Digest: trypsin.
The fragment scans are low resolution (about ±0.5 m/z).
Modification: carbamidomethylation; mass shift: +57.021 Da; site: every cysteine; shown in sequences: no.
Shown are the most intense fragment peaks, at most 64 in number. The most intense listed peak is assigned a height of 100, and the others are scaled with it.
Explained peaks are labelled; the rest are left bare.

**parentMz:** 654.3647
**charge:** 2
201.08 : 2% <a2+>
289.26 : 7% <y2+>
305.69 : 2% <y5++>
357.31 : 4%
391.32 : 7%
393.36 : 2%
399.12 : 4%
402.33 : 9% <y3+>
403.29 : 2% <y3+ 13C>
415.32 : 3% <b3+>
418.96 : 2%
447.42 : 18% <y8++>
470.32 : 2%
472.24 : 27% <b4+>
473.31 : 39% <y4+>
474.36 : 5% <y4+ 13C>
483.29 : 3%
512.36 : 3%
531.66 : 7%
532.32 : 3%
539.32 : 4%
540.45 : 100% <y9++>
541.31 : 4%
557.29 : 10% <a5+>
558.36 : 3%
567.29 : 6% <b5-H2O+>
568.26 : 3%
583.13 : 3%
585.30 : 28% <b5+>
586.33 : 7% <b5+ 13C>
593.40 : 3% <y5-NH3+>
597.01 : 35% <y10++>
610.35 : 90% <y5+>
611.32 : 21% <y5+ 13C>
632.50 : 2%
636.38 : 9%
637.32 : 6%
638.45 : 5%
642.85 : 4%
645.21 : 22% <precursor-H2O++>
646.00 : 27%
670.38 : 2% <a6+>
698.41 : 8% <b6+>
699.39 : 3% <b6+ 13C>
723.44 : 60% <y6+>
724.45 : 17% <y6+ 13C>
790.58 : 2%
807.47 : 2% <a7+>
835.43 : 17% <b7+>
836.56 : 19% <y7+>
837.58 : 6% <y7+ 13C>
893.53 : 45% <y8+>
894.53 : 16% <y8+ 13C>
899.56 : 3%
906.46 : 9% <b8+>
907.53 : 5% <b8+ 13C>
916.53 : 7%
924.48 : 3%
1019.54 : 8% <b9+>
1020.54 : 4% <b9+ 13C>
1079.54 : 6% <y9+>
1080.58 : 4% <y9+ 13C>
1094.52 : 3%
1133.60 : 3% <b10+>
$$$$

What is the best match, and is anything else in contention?
DLWGLIHAINR, probability 99%

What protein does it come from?
Uncharacterized protein (A0A8W8M9W7), residues 221 to 231; it is shared, with other genes numbering 1.